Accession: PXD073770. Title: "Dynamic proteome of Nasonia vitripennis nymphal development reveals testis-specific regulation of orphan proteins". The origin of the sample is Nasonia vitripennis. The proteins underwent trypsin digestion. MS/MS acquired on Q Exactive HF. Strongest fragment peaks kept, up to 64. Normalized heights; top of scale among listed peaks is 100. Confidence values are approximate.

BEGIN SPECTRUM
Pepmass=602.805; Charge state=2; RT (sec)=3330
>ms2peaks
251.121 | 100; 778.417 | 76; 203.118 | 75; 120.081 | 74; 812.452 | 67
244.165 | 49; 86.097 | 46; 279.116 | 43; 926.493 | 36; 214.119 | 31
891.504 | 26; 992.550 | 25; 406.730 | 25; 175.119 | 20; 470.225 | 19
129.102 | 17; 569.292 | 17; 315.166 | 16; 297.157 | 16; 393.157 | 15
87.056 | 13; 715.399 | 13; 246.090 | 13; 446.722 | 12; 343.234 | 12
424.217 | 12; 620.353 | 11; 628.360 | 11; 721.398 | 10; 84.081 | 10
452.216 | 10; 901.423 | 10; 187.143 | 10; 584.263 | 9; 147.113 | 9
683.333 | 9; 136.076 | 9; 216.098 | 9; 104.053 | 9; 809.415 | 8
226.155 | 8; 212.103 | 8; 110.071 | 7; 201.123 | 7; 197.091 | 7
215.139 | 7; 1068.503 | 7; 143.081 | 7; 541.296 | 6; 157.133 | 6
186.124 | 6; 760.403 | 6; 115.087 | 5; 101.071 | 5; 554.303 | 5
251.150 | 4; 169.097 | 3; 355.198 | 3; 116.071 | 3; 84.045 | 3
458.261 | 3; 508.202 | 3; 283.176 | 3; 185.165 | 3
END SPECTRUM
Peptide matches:
* FMNPSGLDVPK	0.99
Intensity explained: 55%
Backbone bonds with an ion: 8 of 10
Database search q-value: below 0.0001
Species: Nasonia vitripennis
Precursor neutral mass: 1203.595 Da
Residues the ladder does not order: F1-M2, G6-L7
Explained peaks:
| m/z | ion |
|---|---|
| 84.081 | immonium K-NH3 |
| 86.097 | immonium L/I |
| 87.056 | immonium N |
| 104.053 | immonium M |
| 120.081 | immonium F |
| 129.102 | y1-H2O |
| 147.113 | y1 |
| 212.103 | internal-NP |
| 226.155 | y2-H2O |
| 244.165 | y2 |
| 246.090 | internal-MN |
| 251.121 | a2 |
| 279.116 | b2 |
| 343.234 | y3 |
| 355.198 | internal-PSGL |
| 393.157 | b3 |
| 406.730 | y8++ |
| 458.261 | y4 |
| 470.225 | internal-PSGLD |
| 569.292 | internal-PSGLDV |
| 628.360 | y6 |
| 715.399 | y7 |
| 812.452 | y8 |
| 926.493 | y9 |
Likely interfering peptide: VNTLGTFNAIR (2+, m/z 603.34): y1 175.119, b2 214.119, b3 315.166, y5 620.353, y6 721.398, y7 778.417, y8 891.504, y9 992.550